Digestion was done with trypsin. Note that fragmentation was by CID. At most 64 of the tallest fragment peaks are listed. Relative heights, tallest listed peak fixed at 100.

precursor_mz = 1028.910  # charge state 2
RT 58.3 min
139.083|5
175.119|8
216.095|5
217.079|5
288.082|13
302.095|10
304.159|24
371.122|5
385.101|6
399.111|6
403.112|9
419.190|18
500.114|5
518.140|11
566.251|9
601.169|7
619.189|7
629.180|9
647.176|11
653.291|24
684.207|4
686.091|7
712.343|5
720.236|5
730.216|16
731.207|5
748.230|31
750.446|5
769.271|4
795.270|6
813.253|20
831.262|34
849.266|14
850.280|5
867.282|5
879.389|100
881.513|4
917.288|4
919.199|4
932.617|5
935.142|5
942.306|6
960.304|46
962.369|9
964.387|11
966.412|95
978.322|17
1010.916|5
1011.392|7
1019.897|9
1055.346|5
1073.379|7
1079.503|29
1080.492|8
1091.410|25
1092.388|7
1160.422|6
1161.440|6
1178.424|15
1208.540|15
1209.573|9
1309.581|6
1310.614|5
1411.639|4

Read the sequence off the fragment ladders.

The precursor has m/z 1028.910 and charge 2+, which gives a neutral mass of 2055.805 Da.

We read the y series from the C-terminus, starting from water plus a proton (19.018):
y1 175.119: +156.101 = R
y2 304.159: +129.040 = E
y3 419.190: +115.031 = D
y4 566.251: +147.061 = F
y5 653.291: +87.040 = S
y7 879.389: +226.098 = a gap (could be E + P, in either order)
y8 966.412: +87.023 = S
y9 1079.503: +113.091 = L/I
y10 1208.540: +129.037 = E
y11 1309.581: +101.041 = T
Spacing between the final y ion and MH+: 747.23 = an unread stretch

In the b series, reading runs from the N-terminus and begins at a proton (1.007):
b? 302.095: +301.088 = a gap (could be D + W, in either order)
b? 647.176: +345.081 = an unread stretch
b? 748.230: +101.054 = T
b? 849.266: +101.036 = T
b? 978.322: +129.056 = E
b? 1091.410: +113.088 = L/I
b? 1178.424: +87.014 = S

From these steps alone: [301.088 Da][345.081 Da]TTELS[226.098 Da]SFDER. Mass does not tell L from I, so L stands for either.

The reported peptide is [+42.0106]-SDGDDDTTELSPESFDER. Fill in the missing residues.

The gap of 301.088 is [+42.0106]-SDG, calculated 301.091.
The gap of 345.081 is DDD, calculated 345.081.
The gap of 226.098 is PE, calculated 226.095.
Whole peptide: calculated 2055.803 Da, measured 2055.805.

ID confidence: very strong
Identified fragments: [(175.119, "y1"), (217.079, "a2"), (288.082, "int(DGD)"), (302.095, "b3"), (304.159, "y2"), (399.111, "b4-H2O"), (403.112, "int(DGDD)"), (419.190, "y3"), (566.251, "y4"), (629.180, "b6-H2O"), (647.176, "b6"), (653.291, "y5"), (720.236, "a7"), (730.216, "b7-H2O"), (748.230, "b7"), (831.262, "b8-H2O"), (849.266, "b8"), (879.389, "y7"), (960.304, "b9-H2O"), (964.387, "y17 2+"), (966.412, "y8"), (978.322, "b9"), (1019.897, "precursor-H2O 2+"), (1073.379, "b10-H2O"), (1079.503, "y9"), (1091.410, "b10"), (1160.422, "b11-H2O"), (1178.424, "b11"), (1208.540, "y10"), (1309.581, "y11")]